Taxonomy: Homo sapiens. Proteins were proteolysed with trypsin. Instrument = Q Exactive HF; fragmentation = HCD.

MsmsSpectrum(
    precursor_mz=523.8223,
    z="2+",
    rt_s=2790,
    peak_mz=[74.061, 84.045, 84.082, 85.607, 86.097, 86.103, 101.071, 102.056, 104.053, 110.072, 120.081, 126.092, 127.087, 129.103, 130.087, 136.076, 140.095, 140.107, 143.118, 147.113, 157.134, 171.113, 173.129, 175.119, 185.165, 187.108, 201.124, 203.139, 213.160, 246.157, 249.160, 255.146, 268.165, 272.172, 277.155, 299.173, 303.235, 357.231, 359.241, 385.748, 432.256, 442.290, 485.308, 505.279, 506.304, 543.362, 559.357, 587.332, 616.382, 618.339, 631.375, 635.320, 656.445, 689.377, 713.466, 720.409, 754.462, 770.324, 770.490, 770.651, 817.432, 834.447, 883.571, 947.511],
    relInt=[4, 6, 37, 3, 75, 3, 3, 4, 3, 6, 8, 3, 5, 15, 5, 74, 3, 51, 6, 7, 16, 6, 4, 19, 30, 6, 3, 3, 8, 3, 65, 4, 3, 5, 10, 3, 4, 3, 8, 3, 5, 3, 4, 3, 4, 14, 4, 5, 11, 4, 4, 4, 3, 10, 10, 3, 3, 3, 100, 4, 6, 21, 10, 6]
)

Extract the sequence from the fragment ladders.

The precursor at m/z 523.8223 with charge 2+ has a neutral mass of 1045.630 Da.

With water plus a proton (19.018) as the starting point, the y ladder from the C-terminus reads:
y1 175.119: +156.101 = R
y? 359.241: +184.122 = possibly A + L/I
y? 543.362: +184.121 = possibly A + L/I
y? 656.445: +113.083 = L/I
y? 713.466: +57.021 = G
y? 770.490: +57.024 = G
y? 883.571: +113.081 = L/I
The whole peptide (MH+) lies 163.07 above the last y ion, matching Y

Partial sequence: YLGGL<184.121><184.122>R. Any L could be I.

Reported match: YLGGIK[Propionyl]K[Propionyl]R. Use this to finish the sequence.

- K[Propionyl]: calculated 184.121, observed 184.121
- K[Propionyl]: calculated 184.121, observed 184.122
Whole peptide: calculated 1045.628 Da, measured 1045.630.

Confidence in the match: 90%
Assignments:
imm(L/I)	86.097
imm(Y)	136.076
LG-CO internal	143.118
LG internal	171.113
y1	175.119
a2	249.160
b2	277.155
y2	359.241
y6++	385.748
y7++	442.290
y3	543.362
y4	656.445
y5	713.466
y6	770.490
y7	883.571